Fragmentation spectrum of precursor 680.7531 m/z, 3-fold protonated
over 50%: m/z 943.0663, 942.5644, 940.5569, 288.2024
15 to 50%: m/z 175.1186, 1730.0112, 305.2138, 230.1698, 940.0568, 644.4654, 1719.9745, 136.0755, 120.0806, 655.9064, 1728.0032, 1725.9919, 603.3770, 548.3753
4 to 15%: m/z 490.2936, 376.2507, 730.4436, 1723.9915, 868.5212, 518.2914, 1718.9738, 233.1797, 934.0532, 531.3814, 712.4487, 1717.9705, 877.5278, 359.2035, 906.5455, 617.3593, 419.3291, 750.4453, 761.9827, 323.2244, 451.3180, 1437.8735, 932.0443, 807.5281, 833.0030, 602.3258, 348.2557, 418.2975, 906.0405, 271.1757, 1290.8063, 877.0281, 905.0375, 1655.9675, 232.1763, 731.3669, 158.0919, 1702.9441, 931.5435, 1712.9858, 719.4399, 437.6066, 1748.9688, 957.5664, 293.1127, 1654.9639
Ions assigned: no assignments
Peptide call: none found
Observed mass: 2039.237 Da

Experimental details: Sampled organism(s): Homo sapiens. Peptides were generated by digestion with trypsin. Instrument = Orbitrap Exploris 480; fragmentation = HCD.